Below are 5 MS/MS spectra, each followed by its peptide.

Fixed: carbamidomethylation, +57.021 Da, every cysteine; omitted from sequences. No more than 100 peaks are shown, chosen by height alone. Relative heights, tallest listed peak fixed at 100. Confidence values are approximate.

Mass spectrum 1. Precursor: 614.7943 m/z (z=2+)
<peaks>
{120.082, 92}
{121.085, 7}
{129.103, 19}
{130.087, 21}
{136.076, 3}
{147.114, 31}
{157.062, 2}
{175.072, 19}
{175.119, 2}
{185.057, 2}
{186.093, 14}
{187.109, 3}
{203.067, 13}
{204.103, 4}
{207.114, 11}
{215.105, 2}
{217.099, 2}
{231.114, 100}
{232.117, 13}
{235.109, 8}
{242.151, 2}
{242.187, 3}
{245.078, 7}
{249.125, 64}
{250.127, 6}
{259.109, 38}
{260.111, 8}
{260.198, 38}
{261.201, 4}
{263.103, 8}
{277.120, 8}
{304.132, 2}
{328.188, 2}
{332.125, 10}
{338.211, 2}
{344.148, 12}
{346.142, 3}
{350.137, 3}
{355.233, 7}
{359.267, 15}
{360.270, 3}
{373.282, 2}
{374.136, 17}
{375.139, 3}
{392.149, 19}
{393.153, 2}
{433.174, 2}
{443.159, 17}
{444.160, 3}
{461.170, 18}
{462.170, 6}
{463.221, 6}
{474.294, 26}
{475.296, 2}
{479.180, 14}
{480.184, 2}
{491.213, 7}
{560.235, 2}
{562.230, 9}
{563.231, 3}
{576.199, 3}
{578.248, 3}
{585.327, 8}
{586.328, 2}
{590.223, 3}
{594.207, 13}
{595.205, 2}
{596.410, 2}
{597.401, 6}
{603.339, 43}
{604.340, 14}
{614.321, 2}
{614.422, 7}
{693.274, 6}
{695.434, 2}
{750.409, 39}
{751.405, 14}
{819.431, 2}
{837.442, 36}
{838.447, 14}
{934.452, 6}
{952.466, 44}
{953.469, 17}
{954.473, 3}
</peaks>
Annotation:
y1 +K	147.114
y2 +L	260.198
y3 +V	359.267
y4 +D	474.294
y5 +E	603.339
y6 +F	750.409
y7 +S	837.442
y8 +D	952.466
b2 +EF	277.120
b3 +D	392.149
b4 +S	479.180
y1-H2O	129.103
y1-NH3	130.087
y2-H2O	242.187
y5-H2O	585.327
y7-H2O	819.431
y8-H2O	934.452
b2-H2O	259.109
b3-H2O	374.136
b4-H2O	461.170
a2	249.125
int. DS-CO	175.072
int. DS-H2O	185.057
int. DV-CO	187.109
int. DS	203.067
int. SF-CO	207.114
int. DV	215.105
int. SF-H2O	217.099
int. SF	235.109
int. ED	245.078
int. FD	263.103
int. DVL	328.188
int. FDS-H2O	332.125
int. EDV	344.148
int. FDS	350.137
int. FEDV	491.213
immonium F	120.082
immonium F 13C	121.085
a2 13C	250.127
b2-H2O 13C	260.111
y2 13C	261.201
y3 13C	360.270
b3-H2O 13C	375.139
b3 13C	393.153
b4-H2O 13C	462.170
y4 13C	475.296
b4 13C	480.184
y5-H2O 13C	586.328
y5 13C	604.340
y7 13C	838.447
y8 13C	953.469
y8 13C2	954.473
Possible sequences:
1. EFDSFEDVLK, near certain, 99%
Mods: none; Elemental formula: C56H81N11O20; Theoretical neutral mass: 1227.5659 Da; Explained intensity: 75%; Bonds covered: 8 of 9; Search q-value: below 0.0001

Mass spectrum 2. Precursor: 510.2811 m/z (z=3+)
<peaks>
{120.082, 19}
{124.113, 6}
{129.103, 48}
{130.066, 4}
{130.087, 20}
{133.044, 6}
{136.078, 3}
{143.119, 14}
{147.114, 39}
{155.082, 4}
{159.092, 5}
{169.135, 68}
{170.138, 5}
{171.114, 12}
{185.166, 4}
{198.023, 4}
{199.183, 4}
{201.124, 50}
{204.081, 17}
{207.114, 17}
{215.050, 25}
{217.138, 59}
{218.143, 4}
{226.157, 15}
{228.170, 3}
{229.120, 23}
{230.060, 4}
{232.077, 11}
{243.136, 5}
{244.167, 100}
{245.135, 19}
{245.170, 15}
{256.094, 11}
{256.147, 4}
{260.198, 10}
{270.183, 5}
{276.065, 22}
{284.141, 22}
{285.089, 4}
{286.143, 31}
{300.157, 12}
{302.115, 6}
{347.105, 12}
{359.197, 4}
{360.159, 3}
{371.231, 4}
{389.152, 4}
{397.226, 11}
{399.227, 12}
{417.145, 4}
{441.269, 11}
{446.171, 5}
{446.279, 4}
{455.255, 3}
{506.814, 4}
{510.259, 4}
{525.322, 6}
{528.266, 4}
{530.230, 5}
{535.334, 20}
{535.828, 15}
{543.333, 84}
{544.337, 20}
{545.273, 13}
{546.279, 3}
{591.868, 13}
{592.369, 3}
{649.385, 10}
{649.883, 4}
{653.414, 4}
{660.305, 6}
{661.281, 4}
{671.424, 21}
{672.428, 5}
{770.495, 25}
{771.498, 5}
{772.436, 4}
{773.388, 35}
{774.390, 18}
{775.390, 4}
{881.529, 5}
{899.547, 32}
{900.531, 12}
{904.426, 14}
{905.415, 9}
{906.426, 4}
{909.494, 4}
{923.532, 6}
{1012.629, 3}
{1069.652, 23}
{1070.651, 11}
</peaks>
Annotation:
y1 +K	147.114
y2 +I	260.198
y3 +W	446.279
y4 +P	543.333
y5 +K	671.424
y6 +V	770.495
y7 +E	899.547
y8 +L	1012.629
y8²⁺	506.814
y9 +G	1069.652
y9²⁺	535.334
y10²⁺ +L	591.868
y11²⁺ +D	649.385
b2 +AC	232.077
b3 +D	347.105
y1-H2O	129.103
y1-NH3	130.087
y4-H2O	525.322
y7-H2O	881.529
y7-H2O²⁺	441.269
a2	204.081
int. DLG	286.143
int. GLE	300.157
int. CDL	389.152
int. PWI	397.226
int. DLGL	399.227
int. CDLG	446.171
immonium C(cam)	133.044
immonium W	159.092
y4 13C	544.337
y10²⁺ 13C	592.369
y11²⁺ 13C	649.883
y5 13C	672.428
y6 13C	771.498
y9 13C	1070.651
Possible sequences:
1. ACDLGLEVKPWIK, near certain, 99%
Mods: only the fixed ones; Elemental formula: C70H113N17O19S; Theoretical neutral mass: 1527.8119 Da; Explained intensity: 42%; Bonds covered: 11 of 12; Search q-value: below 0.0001; Protein's organism: Arabidopsis thaliana

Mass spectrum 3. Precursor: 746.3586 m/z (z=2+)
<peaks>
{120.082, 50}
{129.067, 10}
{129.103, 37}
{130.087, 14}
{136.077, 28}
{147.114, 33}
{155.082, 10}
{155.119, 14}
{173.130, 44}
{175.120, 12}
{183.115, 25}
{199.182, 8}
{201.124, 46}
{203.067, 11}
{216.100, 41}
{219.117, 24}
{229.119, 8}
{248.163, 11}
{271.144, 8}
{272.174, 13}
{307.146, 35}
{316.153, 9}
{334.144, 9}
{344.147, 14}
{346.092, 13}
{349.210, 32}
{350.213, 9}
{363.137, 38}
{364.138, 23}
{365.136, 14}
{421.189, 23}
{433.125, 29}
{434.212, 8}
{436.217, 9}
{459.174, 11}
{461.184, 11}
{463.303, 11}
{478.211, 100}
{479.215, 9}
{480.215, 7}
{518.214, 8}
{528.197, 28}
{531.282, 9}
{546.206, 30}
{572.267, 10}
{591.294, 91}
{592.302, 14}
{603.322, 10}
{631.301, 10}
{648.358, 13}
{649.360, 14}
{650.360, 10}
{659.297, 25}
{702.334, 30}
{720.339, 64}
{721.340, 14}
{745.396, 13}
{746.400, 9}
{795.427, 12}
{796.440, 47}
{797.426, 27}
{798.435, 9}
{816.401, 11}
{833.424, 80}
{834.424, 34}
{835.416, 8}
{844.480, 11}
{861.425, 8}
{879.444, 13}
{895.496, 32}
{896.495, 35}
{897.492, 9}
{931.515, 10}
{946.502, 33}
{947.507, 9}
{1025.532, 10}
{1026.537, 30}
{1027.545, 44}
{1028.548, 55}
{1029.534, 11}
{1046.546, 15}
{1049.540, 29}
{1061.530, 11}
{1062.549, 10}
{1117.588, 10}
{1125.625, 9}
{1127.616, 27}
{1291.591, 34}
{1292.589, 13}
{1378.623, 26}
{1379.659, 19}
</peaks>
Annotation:
y1 +K	147.114
y2 +C	307.146
y3 +N	421.189
y4 +G	478.211
y5 +L	591.294
y6 +E	720.339
y7 +L	833.424
y8 +L	946.502
y9 +D	1061.530
y11 +DD	1291.591
y12 +S	1378.623
b2 +LS	201.124
b3 +D	316.153
b5 +DD	546.206
b6 +L	659.297
y1-H2O	129.103
y1-NH3	130.087
y4-NH3	461.184
y6-H2O	702.334
y7-NH3	816.401
b2-H2O	183.115
b5-H2O	528.197
a2	173.130
a5	518.214
a6	631.301
int. SD	203.067
int. DL	229.119
int. DDL	344.147
int. DDD	346.092
int. SDDD	433.125
int. DDDL	459.174
y4 13C	479.215
y5 13C	592.302
y6 13C	721.340
y7 13C	834.424
y8 13C	947.507
y11 13C	1292.589
Possible sequences:
1. LSDDDLLELGNCK, near certain, 99%
Mods: only the fixed ones; Elemental formula: C61H102N16O25S; Theoretical neutral mass: 1490.6923 Da; Explained intensity: 52%; Bonds covered: 12 of 12; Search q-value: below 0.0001

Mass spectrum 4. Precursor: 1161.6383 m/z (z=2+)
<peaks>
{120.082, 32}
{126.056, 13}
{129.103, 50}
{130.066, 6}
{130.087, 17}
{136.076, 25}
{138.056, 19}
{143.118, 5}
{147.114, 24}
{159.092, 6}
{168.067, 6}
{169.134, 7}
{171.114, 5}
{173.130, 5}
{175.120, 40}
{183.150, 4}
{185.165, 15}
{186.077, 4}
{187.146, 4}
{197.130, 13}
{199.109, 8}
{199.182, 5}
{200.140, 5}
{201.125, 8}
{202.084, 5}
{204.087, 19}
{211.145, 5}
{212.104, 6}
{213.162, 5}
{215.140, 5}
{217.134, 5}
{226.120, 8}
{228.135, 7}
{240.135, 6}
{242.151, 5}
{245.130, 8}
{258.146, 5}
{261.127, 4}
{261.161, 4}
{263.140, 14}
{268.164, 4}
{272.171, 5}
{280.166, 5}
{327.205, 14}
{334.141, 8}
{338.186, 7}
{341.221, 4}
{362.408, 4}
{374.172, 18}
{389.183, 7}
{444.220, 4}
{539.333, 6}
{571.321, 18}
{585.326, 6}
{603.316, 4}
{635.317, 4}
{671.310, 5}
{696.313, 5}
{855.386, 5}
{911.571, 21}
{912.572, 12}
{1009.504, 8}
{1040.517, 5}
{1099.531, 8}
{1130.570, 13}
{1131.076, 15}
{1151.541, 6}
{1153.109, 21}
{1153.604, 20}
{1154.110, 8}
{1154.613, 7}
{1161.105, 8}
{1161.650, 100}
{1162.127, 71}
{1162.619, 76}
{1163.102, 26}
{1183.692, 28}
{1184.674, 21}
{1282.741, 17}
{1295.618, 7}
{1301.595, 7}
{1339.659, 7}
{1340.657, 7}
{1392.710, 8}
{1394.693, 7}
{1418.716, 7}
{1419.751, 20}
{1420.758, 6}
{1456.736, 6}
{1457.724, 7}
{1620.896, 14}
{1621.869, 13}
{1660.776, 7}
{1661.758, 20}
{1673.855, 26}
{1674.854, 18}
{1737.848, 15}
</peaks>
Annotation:
y1 +R	175.120
y9	911.571
y12 +SNA	1183.692
y13 +V	1282.741
y16 +SNH	1620.896
b2 +IV	213.162
b3 +Q	341.221
b5 +DF	603.316
b9	1040.517
b12 +VSN	1340.657
b13-NH3	1394.693
b20-NH3²⁺	1009.504
a2	185.165
parent-NH3²⁺	1153.109
int. LAAA	327.205
immonium F	120.082
y9 13C	912.572
parent-NH3²⁺ 13C	1153.604
parent-NH3²⁺ 13C2	1154.110
parent-NH3²⁺ 13C3	1154.613
Possible sequences:
1. IVQDFVSNHVSNAPSLAAALIR, very likely, 90%
Mods: none; Elemental formula: C103H168N30O31; Theoretical neutral mass: 2321.2492 Da; Explained intensity: 23%; Bonds covered: 9 of 21; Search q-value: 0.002

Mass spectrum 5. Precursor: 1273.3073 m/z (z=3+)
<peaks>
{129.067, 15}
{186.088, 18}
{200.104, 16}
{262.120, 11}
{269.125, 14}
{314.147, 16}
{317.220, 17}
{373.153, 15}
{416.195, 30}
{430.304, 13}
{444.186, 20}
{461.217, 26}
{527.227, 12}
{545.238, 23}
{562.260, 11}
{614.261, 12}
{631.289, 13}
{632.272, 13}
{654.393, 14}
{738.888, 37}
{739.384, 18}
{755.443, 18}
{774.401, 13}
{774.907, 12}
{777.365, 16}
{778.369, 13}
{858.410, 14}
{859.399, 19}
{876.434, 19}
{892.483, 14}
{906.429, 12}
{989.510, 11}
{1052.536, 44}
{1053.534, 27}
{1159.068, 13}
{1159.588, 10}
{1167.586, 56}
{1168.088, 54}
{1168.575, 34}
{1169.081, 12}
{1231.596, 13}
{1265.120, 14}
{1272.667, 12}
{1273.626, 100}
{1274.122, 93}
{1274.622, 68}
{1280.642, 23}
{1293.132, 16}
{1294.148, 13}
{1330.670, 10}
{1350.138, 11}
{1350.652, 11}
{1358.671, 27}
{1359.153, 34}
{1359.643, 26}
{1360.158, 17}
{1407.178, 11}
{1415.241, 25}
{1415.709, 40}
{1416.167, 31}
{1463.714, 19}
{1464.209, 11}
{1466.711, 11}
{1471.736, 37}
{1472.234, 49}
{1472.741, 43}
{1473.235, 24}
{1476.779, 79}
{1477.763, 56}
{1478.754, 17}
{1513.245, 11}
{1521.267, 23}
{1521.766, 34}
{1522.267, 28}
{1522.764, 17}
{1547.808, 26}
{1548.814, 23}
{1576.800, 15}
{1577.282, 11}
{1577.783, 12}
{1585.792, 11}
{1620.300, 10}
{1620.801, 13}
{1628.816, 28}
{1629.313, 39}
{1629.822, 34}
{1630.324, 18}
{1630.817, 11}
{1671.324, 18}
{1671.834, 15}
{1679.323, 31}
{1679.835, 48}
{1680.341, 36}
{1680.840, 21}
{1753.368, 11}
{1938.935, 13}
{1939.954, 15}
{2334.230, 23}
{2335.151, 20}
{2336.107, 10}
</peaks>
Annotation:
y3 +AVK	317.220
y4 +I	430.304
y6 +SH	654.393
y7 +T	755.443
y8 +H	892.483
y9 +C	1052.536
y11 +LD	1280.642
y13 +PV	1476.779
y13²⁺	738.888
y14 +A	1547.808
y14²⁺	774.401
y18	1938.935
y22²⁺	1167.586
y24²⁺ +NH	1293.132
y25²⁺ +M	1358.671
y27²⁺ +II	1471.736
y28²⁺ +V	1521.267
y30²⁺ +SQ	1628.816
y31²⁺ +T	1679.323
b2 +GA	129.067
b3 +A	200.104
b4 +N	314.147
b5 +F	461.217
b6 +T	562.260
b8 +SQ	777.365
b9 +V	876.434
b10 +I	989.510
b28²⁺	1463.714
y22-NH3²⁺	1159.068
y25-NH3²⁺	1350.138
y29-NH3²⁺	1576.800
y30-NH3²⁺	1620.300
b5-NH3	444.186
b6-NH3	545.238
b7-H2O	631.289
b7-NH3	632.272
b9-H2O	858.410
b9-NH3	859.399
b13-NH3	1330.670
b14-H2O	1466.711
int. AN	186.088
int. NF	262.120
y13²⁺ 13C	739.384
y14²⁺ 13C	774.907
b8 13C	778.369
y9 13C	1053.534
y22²⁺ 13C	1168.088
b28²⁺ 13C	1464.209
y27²⁺ 13C	1472.234
y27²⁺ 13C2	1472.741
y27²⁺ 13C3	1473.235
y28²⁺ 13C	1521.766
y28²⁺ 13C2	1522.267
y28²⁺ 13C3	1522.764
y14 13C	1548.814
y30-NH3²⁺ 13C	1620.801
y30²⁺ 13C	1629.313
y30²⁺ 13C2	1629.822
y30²⁺ 13C3	1630.324
y31²⁺ 13C	1679.835
y31²⁺ 13C2	1680.341
y31²⁺ 13C3	1680.840
y18 13C	1939.954
Possible sequences:
1. GAANFTSQVIIMNHPGQIGNGYAPVLDCHTSHIAVK, near certain, 99%
Mods: only the fixed ones; Elemental formula: C167H261N49O50S2; Theoretical neutral mass: 3816.8828 Da; Explained intensity: 62%; Bonds covered: 21 of 35; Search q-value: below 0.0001

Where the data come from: The sample was sourced from Arabidopsis thaliana. Enzyme used for proteolysis: trypsin. Mass spectrometer used: Q Exactive.